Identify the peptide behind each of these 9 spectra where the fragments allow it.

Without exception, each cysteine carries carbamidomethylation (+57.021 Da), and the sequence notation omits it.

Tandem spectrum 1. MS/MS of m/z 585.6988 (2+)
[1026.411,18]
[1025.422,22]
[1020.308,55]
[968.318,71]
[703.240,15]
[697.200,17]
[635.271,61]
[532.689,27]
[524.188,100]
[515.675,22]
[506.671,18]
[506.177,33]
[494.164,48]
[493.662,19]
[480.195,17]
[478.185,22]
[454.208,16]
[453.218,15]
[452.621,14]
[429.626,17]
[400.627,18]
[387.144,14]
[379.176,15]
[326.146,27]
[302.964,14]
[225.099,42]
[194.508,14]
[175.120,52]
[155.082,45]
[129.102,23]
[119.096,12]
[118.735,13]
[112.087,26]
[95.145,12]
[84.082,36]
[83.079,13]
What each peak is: nothing assigned
Candidate: none found

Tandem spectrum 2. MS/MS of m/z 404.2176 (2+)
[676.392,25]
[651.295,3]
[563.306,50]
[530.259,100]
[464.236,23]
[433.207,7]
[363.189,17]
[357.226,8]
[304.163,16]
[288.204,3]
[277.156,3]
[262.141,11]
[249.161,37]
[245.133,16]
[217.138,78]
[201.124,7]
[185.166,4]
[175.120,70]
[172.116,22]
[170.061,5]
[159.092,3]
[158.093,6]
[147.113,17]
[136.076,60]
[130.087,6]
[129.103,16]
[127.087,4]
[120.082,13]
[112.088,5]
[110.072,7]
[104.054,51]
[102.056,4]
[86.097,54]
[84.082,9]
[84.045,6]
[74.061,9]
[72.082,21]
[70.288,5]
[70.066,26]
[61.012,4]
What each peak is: {"147.11": "y_1", "262.14": "y_2", "363.19": "y_3", "464.24": "y_4", "563.31": "y_5", "676.39": "y_6", "245.13": "b_2", "129.10": "y_1-H2O", "130.09": "y_1-NH3", "217.14": "a_2", "201.12": "internal VT", "72.08": "imm. V", "74.06": "imm. T", "84.08": "imm. K-NH3", "86.10": "imm. L/I", "104.05": "imm. M"}
Candidate: MLVTTDK, probability 95%
Residues whose order the peaks leave open: none

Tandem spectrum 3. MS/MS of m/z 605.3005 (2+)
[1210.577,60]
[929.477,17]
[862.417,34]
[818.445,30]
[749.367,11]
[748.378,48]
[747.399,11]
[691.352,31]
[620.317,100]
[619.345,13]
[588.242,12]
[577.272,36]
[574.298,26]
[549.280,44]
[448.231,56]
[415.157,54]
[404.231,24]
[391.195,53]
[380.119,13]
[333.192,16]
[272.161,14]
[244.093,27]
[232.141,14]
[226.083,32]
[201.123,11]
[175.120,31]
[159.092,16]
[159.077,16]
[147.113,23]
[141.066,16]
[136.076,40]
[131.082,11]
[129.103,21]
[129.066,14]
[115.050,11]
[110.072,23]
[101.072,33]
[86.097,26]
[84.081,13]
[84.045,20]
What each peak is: nothing assigned
Candidate: unidentified

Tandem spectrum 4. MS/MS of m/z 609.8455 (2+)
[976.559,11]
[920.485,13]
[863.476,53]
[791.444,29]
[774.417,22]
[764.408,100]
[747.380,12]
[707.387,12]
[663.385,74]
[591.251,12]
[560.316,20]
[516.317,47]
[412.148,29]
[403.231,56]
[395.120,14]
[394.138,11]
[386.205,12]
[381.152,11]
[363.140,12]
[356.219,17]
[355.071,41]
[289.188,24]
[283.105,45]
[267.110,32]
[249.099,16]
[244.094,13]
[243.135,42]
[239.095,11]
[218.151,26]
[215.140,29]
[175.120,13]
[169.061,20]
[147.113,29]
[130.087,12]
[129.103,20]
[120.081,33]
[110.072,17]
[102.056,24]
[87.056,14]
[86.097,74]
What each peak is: {"175.12": "y_1", "560.32": "y_5", "707.39": "y_6", "764.41": "y_7", "863.48": "y_8", "976.56": "y_9", "243.14": "b_2", "356.22": "b_3", "747.38": "y_7-NH3", "102.06": "a_1", "215.14": "a_2", "386.21": "internal GTQV", "86.10": "imm. L/I", "120.08": "imm. F"}
Candidate: ELLVGFGTQVR, probability 95%
From protein: NADH-quinone oxidoreductase subunit I (nuoI, A0A094XSR5) | Location: 5-15 | Residues whose order the peaks leave open: E1-L2, G7-V10

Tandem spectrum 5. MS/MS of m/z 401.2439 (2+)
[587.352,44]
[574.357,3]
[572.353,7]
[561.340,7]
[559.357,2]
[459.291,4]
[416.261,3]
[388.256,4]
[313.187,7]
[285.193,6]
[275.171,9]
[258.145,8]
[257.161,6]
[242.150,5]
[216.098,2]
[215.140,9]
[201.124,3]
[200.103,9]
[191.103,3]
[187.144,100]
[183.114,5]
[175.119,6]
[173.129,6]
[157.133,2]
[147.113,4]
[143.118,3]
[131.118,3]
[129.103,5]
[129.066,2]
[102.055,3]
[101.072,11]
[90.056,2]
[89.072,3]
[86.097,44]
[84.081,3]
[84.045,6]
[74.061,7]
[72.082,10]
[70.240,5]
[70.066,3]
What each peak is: {"147.11": "y_1", "275.17": "y_2", "388.26": "y_3", "459.29": "y_4", "587.35": "y_6", "215.14": "b_2", "129.10": "y_1-H2O", "257.16": "y_2-H2O", "258.15": "y_2-NH3", "74.06": "a_1", "187.14": "a_2", "129.07": "internal GA", "200.10": "internal GAA", "242.15": "internal IQ", "313.19": "internal AIQ", "84.05": "imm. Q-NH3", "84.08": "imm. K-NH3", "86.10": "imm. L/I", "101.07": "imm. Q"}
Candidate: TIGAAIQK, probability 75%

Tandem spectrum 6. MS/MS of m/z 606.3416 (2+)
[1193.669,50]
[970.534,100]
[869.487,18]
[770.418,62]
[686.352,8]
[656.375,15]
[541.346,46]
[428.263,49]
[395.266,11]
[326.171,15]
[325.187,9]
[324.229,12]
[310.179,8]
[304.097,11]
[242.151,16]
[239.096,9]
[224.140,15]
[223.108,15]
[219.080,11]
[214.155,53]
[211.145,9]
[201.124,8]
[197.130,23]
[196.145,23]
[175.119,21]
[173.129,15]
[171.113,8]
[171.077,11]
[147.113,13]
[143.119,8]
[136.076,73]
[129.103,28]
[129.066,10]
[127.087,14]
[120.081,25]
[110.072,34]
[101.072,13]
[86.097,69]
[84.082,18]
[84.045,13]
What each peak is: nothing assigned
Candidate: not identified

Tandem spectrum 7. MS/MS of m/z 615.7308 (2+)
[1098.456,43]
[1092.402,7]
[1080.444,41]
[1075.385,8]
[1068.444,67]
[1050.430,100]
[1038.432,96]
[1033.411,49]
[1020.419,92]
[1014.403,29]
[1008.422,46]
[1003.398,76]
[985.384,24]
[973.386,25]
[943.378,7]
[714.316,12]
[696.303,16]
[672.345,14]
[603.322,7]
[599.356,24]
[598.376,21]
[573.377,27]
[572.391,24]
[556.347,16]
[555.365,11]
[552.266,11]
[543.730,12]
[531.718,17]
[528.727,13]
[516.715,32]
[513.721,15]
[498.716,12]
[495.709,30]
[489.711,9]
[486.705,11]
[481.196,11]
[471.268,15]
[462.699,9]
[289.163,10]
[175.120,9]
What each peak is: nothing assigned
Candidate: unassigned

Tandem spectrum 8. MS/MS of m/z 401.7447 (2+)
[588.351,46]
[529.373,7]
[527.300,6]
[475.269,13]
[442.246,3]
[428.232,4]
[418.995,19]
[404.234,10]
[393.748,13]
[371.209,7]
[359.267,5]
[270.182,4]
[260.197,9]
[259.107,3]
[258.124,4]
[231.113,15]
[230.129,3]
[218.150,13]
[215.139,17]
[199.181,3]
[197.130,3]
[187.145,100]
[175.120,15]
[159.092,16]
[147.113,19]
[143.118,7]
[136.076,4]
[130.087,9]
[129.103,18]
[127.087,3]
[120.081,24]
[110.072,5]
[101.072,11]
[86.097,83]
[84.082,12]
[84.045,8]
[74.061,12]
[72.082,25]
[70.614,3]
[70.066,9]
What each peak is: {"147.11": "y_1", "218.15": "y_2", "404.23": "y_3", "475.27": "y_4", "588.35": "y_5", "215.14": "b_2", "129.10": "y_1-H2O", "130.09": "y_1-NH3", "197.13": "b_2-H2O", "74.06": "a_1", "187.15": "a_2", "230.13": "internal AW-CO", "258.12": "internal AW", "371.21": "internal LAW", "442.25": "internal LAWA", "84.08": "imm. K-NH3", "86.10": "imm. L/I", "159.09": "imm. W"}
Candidate: TLLAWAK, probability 85%
From protein: Acetylglutamate kinase (argB, A0A7H8UBG7) | Location: 87-93 | Residues whose order the peaks leave open: T1-L2

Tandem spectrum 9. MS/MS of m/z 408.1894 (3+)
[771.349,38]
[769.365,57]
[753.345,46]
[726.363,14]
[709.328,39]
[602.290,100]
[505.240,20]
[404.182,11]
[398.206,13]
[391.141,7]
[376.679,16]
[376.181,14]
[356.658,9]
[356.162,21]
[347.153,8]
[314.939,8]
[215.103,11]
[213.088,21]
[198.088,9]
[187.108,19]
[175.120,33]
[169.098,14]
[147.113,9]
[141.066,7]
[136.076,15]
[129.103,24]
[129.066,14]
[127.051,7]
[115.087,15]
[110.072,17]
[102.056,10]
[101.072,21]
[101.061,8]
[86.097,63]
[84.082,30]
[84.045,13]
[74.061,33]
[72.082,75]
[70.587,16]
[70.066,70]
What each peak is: nothing assigned
Candidate: unidentified

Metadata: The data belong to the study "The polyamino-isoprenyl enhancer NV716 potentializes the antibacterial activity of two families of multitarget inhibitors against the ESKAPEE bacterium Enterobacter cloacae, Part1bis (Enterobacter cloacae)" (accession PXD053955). The sample analysed here came from Enterobacter cloacae. Digestion protease: trypsin. For these measurements the instrument was Q Exactive Plus. Fragments with a clear isotope pattern were recalculated as singly charged ions.